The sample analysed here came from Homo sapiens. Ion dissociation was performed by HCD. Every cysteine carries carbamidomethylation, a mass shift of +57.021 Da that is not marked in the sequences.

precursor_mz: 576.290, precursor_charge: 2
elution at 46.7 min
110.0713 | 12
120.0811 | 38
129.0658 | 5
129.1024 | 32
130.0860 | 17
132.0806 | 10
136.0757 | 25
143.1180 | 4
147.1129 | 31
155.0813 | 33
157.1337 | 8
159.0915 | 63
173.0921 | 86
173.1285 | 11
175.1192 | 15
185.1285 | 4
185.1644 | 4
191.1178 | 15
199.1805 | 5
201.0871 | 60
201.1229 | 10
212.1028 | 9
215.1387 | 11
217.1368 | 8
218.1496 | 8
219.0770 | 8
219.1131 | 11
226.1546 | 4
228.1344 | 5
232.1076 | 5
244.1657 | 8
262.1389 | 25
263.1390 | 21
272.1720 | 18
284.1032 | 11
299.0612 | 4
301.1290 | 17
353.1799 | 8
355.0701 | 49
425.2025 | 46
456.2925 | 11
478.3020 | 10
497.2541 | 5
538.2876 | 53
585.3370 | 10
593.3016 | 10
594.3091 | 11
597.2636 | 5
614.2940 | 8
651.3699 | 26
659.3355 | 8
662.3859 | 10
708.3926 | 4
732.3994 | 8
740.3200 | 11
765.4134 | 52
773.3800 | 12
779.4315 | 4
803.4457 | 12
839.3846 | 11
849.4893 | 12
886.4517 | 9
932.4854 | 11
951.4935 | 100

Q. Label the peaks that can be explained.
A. 147.1129 y1 +K, 262.1389 y2 +D, 425.2025 y3 +Y, 538.2876 y4 +L, 651.3699 y5 +I, 765.4134 y6 +N, 951.4935 y7 +W, 201.0871 b2 +AE, 614.2940 b5 +WNI, 129.1024 y1-H2O, 130.0860 y1-NH3, 597.2636 b5-NH3, 173.0921 a2, 228.1344 NI internal, 301.1290 WN internal, 136.0757 imm Y, 159.0915 imm W

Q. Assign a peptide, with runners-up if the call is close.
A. AEWNILYDK - near certain

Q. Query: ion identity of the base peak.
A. Assignment for m/z 951.4935: y7, i.e. the last 7 residues (WNILYDK), charge 1+.

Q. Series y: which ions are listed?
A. y1, y2, y3, y4, y5, y6 and y7.